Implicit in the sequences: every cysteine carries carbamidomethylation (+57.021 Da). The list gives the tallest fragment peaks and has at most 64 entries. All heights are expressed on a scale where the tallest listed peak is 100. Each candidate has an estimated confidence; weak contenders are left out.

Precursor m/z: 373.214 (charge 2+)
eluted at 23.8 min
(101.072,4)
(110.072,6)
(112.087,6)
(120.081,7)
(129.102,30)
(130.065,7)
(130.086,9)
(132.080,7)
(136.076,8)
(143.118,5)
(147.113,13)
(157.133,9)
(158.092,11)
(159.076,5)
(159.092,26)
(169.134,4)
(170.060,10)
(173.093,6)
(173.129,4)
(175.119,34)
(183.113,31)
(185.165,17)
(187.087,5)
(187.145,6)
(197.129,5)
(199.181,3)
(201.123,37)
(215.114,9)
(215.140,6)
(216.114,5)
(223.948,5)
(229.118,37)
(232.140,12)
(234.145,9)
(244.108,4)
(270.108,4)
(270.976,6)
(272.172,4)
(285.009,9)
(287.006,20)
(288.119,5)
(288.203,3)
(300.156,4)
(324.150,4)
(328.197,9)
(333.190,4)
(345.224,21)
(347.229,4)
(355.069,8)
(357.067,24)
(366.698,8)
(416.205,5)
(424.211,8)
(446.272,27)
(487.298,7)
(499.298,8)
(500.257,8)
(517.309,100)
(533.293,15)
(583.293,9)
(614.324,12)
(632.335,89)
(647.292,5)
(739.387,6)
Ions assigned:
112.09	imm R-NH3
158.09	y1-NH3
173.09	internal-AT
175.12	y1
187.15	internal-TL-CO
197.13	internal-TL-H2O
201.12	a2
215.11	y2-NH3
215.14	internal-TL
229.12	b2
232.14	y2
270.11	internal-DAT-H2O
288.12	internal-DAT
300.16	b3
328.20	y3-NH3
345.22	y3
446.27	y4
499.30	y5-H2O
517.31	y5
614.32	y6-H2O
632.34	y6
Ranked matches:
- LDATLGR, high
Explained intensity: 54% | Backbone bonds with an ion: 6 of 6 | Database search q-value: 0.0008 | Order not fixed by the main ion series: none

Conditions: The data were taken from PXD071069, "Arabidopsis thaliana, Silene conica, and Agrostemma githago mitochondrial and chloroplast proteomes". The proteins were cleaved with trypsin. The instrument was Q Exactive HF, and the fragmentation method was HCD.